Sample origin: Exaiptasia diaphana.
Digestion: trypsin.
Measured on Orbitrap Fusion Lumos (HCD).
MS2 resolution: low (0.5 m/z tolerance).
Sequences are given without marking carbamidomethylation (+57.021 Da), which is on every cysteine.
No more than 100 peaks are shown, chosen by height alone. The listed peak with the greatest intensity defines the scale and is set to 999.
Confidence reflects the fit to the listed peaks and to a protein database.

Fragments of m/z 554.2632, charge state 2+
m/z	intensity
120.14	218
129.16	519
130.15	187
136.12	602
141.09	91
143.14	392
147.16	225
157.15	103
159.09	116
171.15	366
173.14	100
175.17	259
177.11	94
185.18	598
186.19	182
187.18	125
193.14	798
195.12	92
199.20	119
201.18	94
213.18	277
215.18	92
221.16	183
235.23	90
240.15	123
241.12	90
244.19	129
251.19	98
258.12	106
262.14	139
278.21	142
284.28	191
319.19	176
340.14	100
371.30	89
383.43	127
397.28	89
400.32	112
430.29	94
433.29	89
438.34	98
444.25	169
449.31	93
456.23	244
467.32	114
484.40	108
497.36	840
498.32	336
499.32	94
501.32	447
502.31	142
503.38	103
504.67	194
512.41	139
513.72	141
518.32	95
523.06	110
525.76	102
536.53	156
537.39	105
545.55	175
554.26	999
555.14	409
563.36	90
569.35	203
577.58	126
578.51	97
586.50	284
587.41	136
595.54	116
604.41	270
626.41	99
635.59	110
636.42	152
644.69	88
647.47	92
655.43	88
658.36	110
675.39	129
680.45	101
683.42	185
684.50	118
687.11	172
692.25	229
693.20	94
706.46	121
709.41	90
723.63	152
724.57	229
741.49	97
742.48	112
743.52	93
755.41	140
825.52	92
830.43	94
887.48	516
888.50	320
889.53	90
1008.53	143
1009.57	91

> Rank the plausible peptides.
#1 GYGFNLHGDK - 0.99

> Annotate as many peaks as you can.
120.14 = imm(F); 129.16 = y1-H2O; 136.12 = imm(Y); 147.16 = y1; 193.14 = a2; 221.16 = b2; 262.14 = y2; 278.21 = b3; 319.19 = y3; 397.28 = a4; 456.23 = y4; 545.55 = precursor-H2O(2+); 569.35 = y5; 683.42 = y6; 830.43 = y7; 887.48 = y8; 888.50 = y8 isotope

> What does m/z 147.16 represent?
The peak at m/z 147.16 is assigned to y1, which represents the last residue (K), charge 1+.

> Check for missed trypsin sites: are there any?
None present.

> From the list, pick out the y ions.
y1, y2, y3, y4, y5, y6, y7 and y8.

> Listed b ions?
b2 and b3.